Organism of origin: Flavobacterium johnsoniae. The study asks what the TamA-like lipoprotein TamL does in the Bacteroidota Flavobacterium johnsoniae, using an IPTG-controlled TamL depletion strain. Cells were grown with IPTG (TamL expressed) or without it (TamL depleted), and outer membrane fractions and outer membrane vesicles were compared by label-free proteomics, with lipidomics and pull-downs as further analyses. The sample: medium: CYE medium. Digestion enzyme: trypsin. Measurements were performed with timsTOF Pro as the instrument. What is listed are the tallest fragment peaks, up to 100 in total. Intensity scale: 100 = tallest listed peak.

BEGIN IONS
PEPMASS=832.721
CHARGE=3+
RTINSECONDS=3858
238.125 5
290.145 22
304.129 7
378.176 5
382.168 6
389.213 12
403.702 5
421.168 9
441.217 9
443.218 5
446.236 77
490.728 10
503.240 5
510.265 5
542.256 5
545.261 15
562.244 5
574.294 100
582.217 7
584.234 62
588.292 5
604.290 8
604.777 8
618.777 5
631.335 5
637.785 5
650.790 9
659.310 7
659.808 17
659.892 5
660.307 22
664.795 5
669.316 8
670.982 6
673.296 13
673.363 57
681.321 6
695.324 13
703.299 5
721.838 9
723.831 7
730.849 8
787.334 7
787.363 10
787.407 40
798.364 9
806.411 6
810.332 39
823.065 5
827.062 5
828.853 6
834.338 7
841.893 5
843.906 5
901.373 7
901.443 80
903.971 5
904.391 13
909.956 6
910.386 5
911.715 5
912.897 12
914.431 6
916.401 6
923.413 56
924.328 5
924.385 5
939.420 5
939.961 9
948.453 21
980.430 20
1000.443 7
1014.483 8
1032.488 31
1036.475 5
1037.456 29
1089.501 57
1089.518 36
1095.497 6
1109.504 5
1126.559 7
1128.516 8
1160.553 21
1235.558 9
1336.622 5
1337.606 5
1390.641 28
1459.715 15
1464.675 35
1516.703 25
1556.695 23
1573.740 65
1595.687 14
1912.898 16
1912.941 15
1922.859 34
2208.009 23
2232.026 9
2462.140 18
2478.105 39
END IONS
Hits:
  YTGFDPEIGGPTTAGMNNVQGVDR, 0.99
Modified residues: none
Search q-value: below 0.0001
From protein: TonB-linked outer membrane protein, SusC/RagA family (SAMN05444388_101374, A0A1M5GE35)
Organism: Flavobacterium johnsoniae
Measured neutral mass: 2495.141 Da
Residues the ladder does not order: Y1-T2, G3-F4, P6-E7, P11-T12, D23-R24
Annotated peaks:
| m/z | ion |
|---|---|
| 574.29 | y5+ |
| 901.44 | y8+ |
| 446.24 | y4+ |
| 1573.74 | y16+ |
| 584.23 | b5+ |
| 673.36 | y6+ |
| 923.41 | b8+ |
| 787.41 | y7+ |
| 810.33 | b7+ |
| 1089.52 | y10+ |
| 1464.68 | b15+ |
| 1922.86 | b19+ |
| 1032.49 | y9+ |
| 1037.46 | b10+ |
| 1516.70 | y15+ |
| 1556.70 | y16-NH3+ |
| 290.15 | y2+ |
| 948.45 | y19-NH3++ |
| 1160.55 | y11+ |
| 980.43 | b9+ |
| 1912.90 | y19+ |
| 545.26 | y10++ |
| 1459.72 | y14+ |
| 1595.69 | b16+ |
| 389.21 | y3+ |
| 787.36 | y16++ |
| 2232.03 | y22+ |
| 1235.56 | b12+ |
| 421.17 | int(TGFD) |
| 721.84 | y14-NH3++ |
| 1014.48 | y20++ |
| 304.13 | b3-H2O+ |
| 843.91 | y17++ |
| 1336.62 | b13+ |